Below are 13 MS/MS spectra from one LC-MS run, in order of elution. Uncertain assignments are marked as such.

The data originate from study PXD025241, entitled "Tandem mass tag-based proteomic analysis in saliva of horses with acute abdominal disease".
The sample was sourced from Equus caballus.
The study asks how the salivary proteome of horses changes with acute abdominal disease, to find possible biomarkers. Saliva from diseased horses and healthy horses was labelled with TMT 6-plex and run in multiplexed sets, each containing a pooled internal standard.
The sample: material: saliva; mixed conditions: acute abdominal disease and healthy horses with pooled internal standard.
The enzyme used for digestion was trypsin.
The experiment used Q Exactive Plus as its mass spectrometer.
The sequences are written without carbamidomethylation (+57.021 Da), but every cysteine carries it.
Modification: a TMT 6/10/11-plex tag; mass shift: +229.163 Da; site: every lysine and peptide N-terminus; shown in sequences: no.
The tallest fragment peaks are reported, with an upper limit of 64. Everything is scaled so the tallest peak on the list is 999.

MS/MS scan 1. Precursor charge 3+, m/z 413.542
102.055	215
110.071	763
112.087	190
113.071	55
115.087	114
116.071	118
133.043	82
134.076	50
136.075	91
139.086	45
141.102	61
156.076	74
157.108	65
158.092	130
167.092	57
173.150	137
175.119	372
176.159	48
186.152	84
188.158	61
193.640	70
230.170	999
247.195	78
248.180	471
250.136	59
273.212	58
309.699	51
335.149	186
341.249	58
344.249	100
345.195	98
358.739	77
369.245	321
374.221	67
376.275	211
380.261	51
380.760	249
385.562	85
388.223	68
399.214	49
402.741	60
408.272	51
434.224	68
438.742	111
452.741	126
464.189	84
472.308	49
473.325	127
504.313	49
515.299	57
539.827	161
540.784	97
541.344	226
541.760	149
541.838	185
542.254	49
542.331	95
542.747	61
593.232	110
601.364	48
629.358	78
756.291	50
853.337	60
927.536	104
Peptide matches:
1. RPYEECR [near certain, 99%]
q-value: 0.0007 | Organism: Equus caballus
Peak identities: 230.17: intact tag, 175.12: y_1, 102.06: immonium E, 112.09: immonium R-NH3, 335.15: y_2, 158.09: y_1-NH3, 452.74: b_5(2+), 593.23: y_4, 136.08: immonium Y, 464.19: y_3, 133.04: immonium C(cam), 629.36: b_3-NH3, 193.64: b_1(2+), 388.22: b_4(2+), 157.11: y_1-H2O, 853.34: y_6, 756.29: y_5

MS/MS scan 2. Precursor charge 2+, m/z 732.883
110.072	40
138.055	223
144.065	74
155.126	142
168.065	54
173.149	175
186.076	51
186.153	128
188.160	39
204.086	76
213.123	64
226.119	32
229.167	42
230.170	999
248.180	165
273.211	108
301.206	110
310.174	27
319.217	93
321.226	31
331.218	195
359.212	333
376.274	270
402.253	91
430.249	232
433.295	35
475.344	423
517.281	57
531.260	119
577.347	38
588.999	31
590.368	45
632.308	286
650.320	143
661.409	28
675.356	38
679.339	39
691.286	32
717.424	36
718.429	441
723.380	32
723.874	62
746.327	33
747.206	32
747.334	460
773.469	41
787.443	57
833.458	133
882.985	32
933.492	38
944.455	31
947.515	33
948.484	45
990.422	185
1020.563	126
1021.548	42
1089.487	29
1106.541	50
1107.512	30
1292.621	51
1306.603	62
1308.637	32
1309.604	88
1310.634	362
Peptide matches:
1. EGDCPVGSGK at M+1 [likely, 70%]
Peak identities: 230.17: intact tag, 359.21: b_1, 376.27: y_1, 331.22: a_1, 531.26: b_3, 723.87: parent-NH3(2+), 773.47: y_6, 577.35: y_4, 933.49: y_7, 433.30: y_2, 691.29: b_4, 723.38: parent-H2O(2+)

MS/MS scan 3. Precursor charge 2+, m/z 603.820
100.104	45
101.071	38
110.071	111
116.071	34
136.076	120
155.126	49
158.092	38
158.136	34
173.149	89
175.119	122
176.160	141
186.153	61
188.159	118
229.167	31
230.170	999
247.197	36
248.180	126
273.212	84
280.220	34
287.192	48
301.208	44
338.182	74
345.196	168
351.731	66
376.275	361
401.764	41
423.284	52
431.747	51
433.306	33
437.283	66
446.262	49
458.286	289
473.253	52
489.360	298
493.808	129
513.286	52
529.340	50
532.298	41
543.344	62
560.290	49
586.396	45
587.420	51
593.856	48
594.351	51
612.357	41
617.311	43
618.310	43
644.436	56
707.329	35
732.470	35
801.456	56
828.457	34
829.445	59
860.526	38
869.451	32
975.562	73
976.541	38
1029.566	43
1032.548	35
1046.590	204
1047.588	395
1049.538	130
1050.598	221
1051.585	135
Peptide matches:
1. GPEVQEYR [likely, 70%]
Peak identities: 230.17: intact tag, 175.12: y_1, 136.08: immonium Y, 338.18: y_2, 513.29: b_3, 287.19: b_1, 612.36: b_4, 101.07: immonium Q, 158.09: y_1-NH3, 869.45: b_6

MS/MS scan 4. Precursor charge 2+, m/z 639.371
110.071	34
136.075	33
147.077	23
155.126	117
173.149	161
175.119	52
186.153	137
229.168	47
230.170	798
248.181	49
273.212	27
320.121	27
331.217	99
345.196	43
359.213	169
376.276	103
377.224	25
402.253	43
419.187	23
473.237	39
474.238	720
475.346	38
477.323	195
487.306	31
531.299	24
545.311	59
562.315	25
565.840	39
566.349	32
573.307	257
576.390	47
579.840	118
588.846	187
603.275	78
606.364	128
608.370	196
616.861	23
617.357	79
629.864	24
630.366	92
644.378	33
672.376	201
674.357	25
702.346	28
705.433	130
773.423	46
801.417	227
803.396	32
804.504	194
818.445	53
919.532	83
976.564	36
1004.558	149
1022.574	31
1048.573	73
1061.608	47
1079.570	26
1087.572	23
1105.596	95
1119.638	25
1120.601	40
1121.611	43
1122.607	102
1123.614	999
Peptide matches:
1. DEEVTVK [near certain, 98%]
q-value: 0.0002 | Organism: Equus caballus
Peak identities: 230.17: intact tag, 474.24: b_2, 804.50: y_5, 376.28: y_1, 630.37: parent-H2O(2+), 603.28: b_3, 576.39: y_3, 345.20: b_1, 475.35: y_2, 803.40: b_5, 702.35: b_4, 674.36: a_4

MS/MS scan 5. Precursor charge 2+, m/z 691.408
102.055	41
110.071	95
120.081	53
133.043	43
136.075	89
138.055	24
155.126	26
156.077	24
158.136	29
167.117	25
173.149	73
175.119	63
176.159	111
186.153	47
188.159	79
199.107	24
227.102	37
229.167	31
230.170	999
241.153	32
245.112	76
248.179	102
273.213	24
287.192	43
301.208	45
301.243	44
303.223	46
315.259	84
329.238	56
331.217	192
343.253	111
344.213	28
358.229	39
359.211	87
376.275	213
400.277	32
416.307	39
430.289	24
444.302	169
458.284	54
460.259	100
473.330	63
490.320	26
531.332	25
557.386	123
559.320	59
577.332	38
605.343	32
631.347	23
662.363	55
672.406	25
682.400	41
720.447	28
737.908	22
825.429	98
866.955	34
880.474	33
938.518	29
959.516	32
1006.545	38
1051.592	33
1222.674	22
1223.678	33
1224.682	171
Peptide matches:
1. TLIYGDNK [very likely, 85%]
Peak identities: 230.17: intact tag, 376.28: y_1, 331.22: b_1, 444.30: b_2, 557.39: b_3, 825.43: y_5, 136.08: immonium Y, 662.36: y_4, 303.22: a_1, 682.40: parent-H2O(2+), 416.31: a_2, 1006.55: b_7, 1051.59: y_7, 605.34: y_3, 938.52: y_6, 720.45: b_4, 490.32: y_2

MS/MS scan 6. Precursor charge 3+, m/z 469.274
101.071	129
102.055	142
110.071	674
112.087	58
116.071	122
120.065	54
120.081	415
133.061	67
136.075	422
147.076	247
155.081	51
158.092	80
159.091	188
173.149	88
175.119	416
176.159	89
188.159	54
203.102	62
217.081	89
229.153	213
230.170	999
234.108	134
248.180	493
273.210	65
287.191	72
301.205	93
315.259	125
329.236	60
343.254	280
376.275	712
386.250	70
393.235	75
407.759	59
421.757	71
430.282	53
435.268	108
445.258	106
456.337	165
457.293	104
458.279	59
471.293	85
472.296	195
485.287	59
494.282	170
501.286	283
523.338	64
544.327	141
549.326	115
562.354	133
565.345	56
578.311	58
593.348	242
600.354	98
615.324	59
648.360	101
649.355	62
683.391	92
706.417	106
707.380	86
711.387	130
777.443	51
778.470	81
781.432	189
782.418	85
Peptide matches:
1. LEQNQWK at M+2 [very likely, 95%]
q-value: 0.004 | Organism: Equus caballus
Peak identities: 230.17: intact tag, 376.28: y_1, 343.25: b_1, 472.30: b_2, 159.09: immonium W, 102.06: immonium E, 562.35: y_2, 101.07: immonium Q, 315.26: a_1, 600.35: b_3

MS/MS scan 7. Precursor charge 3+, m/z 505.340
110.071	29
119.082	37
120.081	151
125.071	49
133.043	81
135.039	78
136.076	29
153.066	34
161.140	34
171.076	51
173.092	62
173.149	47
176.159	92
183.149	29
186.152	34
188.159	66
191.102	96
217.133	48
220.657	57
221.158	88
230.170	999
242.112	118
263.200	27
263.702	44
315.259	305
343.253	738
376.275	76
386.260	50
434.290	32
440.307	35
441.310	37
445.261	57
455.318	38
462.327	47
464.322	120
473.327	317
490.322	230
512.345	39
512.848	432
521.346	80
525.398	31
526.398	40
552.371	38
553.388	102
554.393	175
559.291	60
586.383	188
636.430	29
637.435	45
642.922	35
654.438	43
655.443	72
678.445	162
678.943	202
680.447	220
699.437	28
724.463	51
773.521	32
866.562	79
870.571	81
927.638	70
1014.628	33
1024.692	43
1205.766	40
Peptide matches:
1. IFPPKPK [near certain, 98%]
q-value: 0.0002
Peak identities: 230.17: intact tag, 343.25: b_1, 512.85: y_5(2+), 473.33: y_2, 315.26: a_1, 490.32: b_2, 586.38: y_6(2+), 120.08: immonium F, 464.32: y_4(2+), 521.35: b_5(2+), 376.28: y_1, 927.64: y_4, 462.33: a_2, 1024.69: y_5, 512.35: b_5-H2O(2+), 552.37: PPK internal, 455.32: y_2-H2O, 699.44: FPPK internal

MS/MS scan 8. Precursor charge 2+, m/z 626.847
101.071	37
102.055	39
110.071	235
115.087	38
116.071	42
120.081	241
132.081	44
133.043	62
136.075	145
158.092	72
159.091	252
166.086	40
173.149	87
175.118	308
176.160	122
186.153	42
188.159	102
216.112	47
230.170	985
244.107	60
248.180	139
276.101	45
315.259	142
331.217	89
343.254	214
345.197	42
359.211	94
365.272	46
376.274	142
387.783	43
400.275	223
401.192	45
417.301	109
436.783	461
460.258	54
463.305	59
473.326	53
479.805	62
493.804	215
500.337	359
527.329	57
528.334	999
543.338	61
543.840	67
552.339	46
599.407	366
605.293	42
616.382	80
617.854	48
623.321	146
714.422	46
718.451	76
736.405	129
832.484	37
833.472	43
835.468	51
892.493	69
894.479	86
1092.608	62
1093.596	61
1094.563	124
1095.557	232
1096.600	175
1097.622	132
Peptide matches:
1. ETYIVGWR [very likely, 90%]
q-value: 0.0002 | Organism: Equus caballus
Peak identities: 230.17: intact tag, 175.12: y_1, 159.09: immonium W, 623.32: b_3, 136.08: immonium Y, 736.41: b_4, 359.21: b_1, 331.22: a_1, 894.48: y_7, 158.09: y_1-NH3, 892.49: b_6, 460.26: b_2, 835.47: b_5, 401.19: y_3-NH3, 102.06: immonium E

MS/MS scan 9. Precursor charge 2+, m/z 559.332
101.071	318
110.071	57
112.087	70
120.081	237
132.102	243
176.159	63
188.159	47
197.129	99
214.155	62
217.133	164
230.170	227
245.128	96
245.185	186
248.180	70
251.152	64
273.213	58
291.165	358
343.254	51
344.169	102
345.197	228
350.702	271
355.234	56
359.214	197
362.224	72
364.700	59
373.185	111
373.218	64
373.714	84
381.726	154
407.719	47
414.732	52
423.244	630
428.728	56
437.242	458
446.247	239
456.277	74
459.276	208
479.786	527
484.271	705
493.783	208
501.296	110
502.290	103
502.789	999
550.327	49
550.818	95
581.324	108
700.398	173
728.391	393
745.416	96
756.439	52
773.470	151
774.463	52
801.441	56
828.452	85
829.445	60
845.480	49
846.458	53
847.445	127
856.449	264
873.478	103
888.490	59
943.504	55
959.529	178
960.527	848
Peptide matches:
1. DRPFQLL [very likely, 95%]
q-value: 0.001
Peak identities: 484.27: b_2-NH3, 437.24: b_5(2+), 728.39: b_4-NH3, 101.07: immonium Q, 856.45: b_5-NH3, 132.10: y_1, 120.08: immonium F, 345.20: b_1, 230.17: intact tag, 493.78: b_6(2+), 245.19: y_2, 773.47: y_6, 373.19: PFQ internal, 501.30: b_2, 581.32: b_3-NH3, 873.48: b_5, 745.42: b_4, 550.82: parent-NH3(2+), 112.09: immonium R-NH3, 373.22: b_4(2+), 364.70: b_4-NH3(2+), 355.23: y_3-H2O, 428.73: b_5-NH3(2+), 756.44: y_6-NH3, 845.48: a_5, 550.33: parent-H2O(2+)

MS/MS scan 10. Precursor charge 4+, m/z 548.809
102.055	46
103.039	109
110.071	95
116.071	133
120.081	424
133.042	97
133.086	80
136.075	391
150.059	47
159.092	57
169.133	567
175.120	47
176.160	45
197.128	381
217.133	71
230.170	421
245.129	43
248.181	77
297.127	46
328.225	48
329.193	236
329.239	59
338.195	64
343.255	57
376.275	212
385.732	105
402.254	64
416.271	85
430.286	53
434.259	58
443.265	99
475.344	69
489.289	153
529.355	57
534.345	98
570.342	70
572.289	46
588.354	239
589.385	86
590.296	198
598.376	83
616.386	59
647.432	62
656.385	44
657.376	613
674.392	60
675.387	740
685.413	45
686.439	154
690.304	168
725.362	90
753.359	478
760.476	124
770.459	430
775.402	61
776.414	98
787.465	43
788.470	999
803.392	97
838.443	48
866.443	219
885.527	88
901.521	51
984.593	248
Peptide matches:
1. VSISCPFTSANLPNVK [near certain, 99%]
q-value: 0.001 | Organism: Equus caballus
Peak identities: 120.08: immonium F, 230.17: intact tag, 376.28: y_1, 686.44: y_4, 776.41: b_5, 133.04: immonium C(cam), 589.39: y_3, 416.27: b_2, 598.38: b_4-H2O, 475.34: y_2, 329.24: b_1, 616.39: b_4, 529.36: b_3

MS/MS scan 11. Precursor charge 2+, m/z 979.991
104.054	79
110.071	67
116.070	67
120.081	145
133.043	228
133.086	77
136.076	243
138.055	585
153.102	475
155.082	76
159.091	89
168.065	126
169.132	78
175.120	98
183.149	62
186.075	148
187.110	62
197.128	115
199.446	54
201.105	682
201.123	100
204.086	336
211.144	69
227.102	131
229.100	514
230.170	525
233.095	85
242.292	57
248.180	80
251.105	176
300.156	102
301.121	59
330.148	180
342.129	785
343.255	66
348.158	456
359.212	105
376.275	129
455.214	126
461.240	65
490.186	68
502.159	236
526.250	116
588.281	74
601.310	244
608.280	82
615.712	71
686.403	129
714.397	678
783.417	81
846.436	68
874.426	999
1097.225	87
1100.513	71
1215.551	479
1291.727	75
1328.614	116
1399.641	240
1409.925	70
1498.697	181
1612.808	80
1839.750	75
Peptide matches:
1. EQNICPEDLAVIPMT [near certain, 99%]
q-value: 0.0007 | Organism: Equus caballus
Peak identities: 874.43: b_5, 342.13: PED internal, 714.40: b_4, 230.17: intact tag, 1215.55: b_8, 348.16: y_3, 601.31: b_3, 502.16: CPED internal, 133.04: immonium C(cam), 330.15: y_3-H2O, 251.11: y_2, 686.40: a_4, 455.21: PEDL internal, 1328.61: b_9, 526.25: PEDLA internal, 359.21: b_1, 300.16: DLA internal, 233.10: y_2-H2O, 104.05: immonium M, 1100.51: b_7, 846.44: a_5, 461.24: y_4

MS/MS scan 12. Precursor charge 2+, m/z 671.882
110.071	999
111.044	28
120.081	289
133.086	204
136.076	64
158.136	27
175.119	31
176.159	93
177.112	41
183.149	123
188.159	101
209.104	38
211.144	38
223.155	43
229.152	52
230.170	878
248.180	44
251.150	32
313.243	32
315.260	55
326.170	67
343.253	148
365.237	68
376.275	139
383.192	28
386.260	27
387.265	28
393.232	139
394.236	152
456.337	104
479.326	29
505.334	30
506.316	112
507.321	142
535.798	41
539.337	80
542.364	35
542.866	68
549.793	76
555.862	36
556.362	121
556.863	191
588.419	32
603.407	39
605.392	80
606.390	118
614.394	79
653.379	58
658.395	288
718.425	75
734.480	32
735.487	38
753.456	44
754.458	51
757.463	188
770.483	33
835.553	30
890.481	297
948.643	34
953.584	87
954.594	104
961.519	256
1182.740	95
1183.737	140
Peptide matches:
1. LLFDGDAHIL [near certain, 99%]
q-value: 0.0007 | Organism: Equus caballus
Peak identities: 110.07: immonium H, 230.17: intact tag, 890.48: b_6, 120.08: immonium F, 961.52: b_7, 343.25: b_1, 456.34: b_2, 549.79: b_8(2+), 718.43: b_4, 315.26: a_1, 603.41: b_3

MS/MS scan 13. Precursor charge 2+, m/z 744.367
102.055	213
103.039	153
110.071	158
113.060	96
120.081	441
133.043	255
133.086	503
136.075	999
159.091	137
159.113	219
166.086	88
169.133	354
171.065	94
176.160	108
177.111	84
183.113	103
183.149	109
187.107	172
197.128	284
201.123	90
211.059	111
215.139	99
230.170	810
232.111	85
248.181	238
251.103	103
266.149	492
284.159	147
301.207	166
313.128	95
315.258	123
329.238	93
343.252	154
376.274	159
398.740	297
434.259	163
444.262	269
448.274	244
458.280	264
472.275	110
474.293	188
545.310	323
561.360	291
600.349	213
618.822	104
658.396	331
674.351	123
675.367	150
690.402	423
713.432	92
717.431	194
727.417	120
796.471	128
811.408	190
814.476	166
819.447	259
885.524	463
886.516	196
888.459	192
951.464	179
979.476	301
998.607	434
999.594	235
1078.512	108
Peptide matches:
1. AFLEECVYDL [likely, 65%]
Peak identities: 136.08: immonium Y, 230.17: intact tag, 120.08: immonium F, 690.40: b_4, 979.48: b_6, 561.36: b_3, 819.45: b_5, 133.04: immonium C(cam), 448.27: b_2, 102.06: immonium E, 301.21: b_1